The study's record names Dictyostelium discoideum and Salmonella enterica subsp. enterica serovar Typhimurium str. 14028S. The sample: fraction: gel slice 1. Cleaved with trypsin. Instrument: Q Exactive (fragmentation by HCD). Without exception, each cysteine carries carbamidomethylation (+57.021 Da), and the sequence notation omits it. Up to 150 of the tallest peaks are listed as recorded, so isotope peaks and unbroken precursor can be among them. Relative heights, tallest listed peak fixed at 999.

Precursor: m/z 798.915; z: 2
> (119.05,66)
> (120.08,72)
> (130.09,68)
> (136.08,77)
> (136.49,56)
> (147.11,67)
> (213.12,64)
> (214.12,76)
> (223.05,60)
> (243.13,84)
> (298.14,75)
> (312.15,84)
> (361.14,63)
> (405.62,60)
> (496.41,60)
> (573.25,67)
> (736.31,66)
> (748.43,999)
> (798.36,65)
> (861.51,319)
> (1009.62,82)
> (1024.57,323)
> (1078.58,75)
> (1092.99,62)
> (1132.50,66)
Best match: DSLEQYIPYSLIR
Reliability: 90%
Close rivals: none
Elemental formula: C73H113N17O23; Monoisotopic mass: 1595.8195 Da; Explained intensity: 61%; Backbone bonds with an ion: 3 of 12; Protein's organism: Dictyostelium discoideum; Precursor neutral mass: 1595.815 Da; Order not fixed by the main ion series: D1-Q5, P8-R13
Matched peaks:
* 136.08 = imm. Y
* 298.14 = b3-18
* 573.25 = b5
* 736.31 = b6
* 748.43 = y6
* 861.51 = y7
* 1024.57 = y8